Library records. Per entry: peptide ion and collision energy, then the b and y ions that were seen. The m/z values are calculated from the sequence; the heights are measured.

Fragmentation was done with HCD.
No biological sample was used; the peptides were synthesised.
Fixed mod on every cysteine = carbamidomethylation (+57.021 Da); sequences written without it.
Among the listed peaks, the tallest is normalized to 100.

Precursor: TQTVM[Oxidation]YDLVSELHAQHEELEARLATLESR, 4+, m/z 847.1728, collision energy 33
175.119 26 y1
230.114 100 b2
262.151 40 y2
331.161 28 b3
430.230 6 b4
463.256 5 y12+++
508.796 29 y9++
577.265 5 b5
605.325 6 y5
618.322 5 y16+++
629.859 11 y11++
664.008 11 y17+++
694.381 6 y12++
701.703 10 y18+++
758.902 13 y13++
773.728 31 y20+++
802.885 5 b14++
806.751 16 y21+++
827.431 28 y14++
844.445 24 y22+++
882.788 30 y23+++
891.461 24 y15++
926.979 51 y16++
937.142 38 y24+++
986.154 35 y25+++
995.509 53 y17++
1019.177 11 y26+++
1052.051 20 y18++
1052.859 14 y27+++
1067.508 9 b9
1116.572 9 y19++
1160.088 56 y20++
1209.622 22 y21++
1266.164 16 y22++
1323.678 13 y23++
1405.209 7 y24++

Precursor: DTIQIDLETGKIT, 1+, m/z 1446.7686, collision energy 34
217.082 17 b2
233.150 3 y2
330.166 40 b3
361.245 13 y3
418.266 12 y4
458.225 100 b4
519.314 21 y5
571.309 48 b5
648.356 17 y6
686.336 53 b6
761.440 21 y7
799.420 25 b7
876.467 19 y8
928.462 19 b8
989.551 7 y9
1029.510 7 b9
1086.531 3 b10
1117.610 5 y10
1214.626 3 b11
1327.710 33 b12
1331.742 3 y12

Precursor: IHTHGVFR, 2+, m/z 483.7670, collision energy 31
175.119 8 y1
251.150 64 b2
308.172 5 y5++
322.187 2 y2
352.198 12 b3
358.696 10 y6++
427.225 47 y7++
478.277 19 y4
615.336 49 y5
716.384 100 y6
853.443 3 y7

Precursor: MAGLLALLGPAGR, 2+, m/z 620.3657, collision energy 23
175.119 1 y1
203.085 5 b2
232.140 2 y2
260.106 8 b3
303.178 1 y3
373.190 16 b4
400.230 27 y4
434.274 1 y9++
457.252 100 y5
486.274 16 b5
490.816 1 y10++
519.327 1 y11++
554.846 1 y12++
557.312 17 b6
570.336 36 y6
670.396 26 b7
683.420 27 y7
754.457 40 y8
783.480 30 b8
840.501 10 b9
867.541 27 y9
937.554 1 b10
980.625 1 y10
1008.591 1 b11
1037.647 6 y11
1065.613 1 b12
1108.684 1 y12

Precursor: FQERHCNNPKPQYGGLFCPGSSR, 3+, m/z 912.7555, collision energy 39
136.073 15 immonium Y
175.119 26 y1
276.134 18 b2
486.709 14 b7++
503.257 56 y5
543.730 22 b8++
561.278 28 b4
656.304 11 b10++
663.288 19 y6
698.337 19 b5
704.831 11 b11++
810.356 21 y7
907.413 10 b15++
972.410 25 b7
1037.483 46 y10
1037.489 46 b17++
1086.453 56 b8
1183.506 10 b9
1200.547 70 y11
1311.601 27 b10
1328.605 10 y12
1408.654 10 b11
1425.658 100 y13

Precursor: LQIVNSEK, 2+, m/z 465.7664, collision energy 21
147.113 4 y1
242.150 71 b2
355.234 13 b3
409.224 11 y7++
477.230 8 y4
576.299 27 y5
689.383 100 y6
817.441 9 y7

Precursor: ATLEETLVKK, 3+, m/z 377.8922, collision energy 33
147.113 65 y1
173.092 43 b2
275.208 100 y2
294.708 6 y5++
374.276 65 y3
480.292 7 y8++
487.360 29 y4
588.408 56 y5
717.451 67 y6
846.493 88 y7